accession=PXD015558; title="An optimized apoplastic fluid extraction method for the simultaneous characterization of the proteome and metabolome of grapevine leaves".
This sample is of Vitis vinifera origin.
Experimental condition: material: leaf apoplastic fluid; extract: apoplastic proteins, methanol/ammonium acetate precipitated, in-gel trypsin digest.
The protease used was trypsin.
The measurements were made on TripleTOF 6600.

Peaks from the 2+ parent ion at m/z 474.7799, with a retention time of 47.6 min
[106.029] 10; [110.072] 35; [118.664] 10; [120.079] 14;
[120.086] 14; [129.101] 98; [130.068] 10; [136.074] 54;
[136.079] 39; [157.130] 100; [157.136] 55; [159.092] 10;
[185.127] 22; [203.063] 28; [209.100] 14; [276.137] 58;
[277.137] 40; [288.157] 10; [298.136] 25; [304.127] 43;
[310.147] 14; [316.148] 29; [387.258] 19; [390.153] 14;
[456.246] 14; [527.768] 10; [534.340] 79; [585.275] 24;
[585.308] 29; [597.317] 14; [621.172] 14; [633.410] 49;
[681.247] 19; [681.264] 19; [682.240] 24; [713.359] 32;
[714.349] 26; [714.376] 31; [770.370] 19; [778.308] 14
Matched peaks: 387.258 (y_3 +LVR), 534.340 (y_4 +F), 633.410 (y_5 +V), 203.063 (b_2 +DS), 316.148 (b_3 +L), 298.136 (b_3-H2O), 288.157 (a_3), 120.079 (imm F)
ID: DSLVFLVR
Certainty: near certain, 99%
Formula: C44H73N11O12 | Theoretical neutral mass: 947.5440 Da | Mass error: +1.3 ppm | Explained intensity: 21% | Cleavages seen: 4 of 7 | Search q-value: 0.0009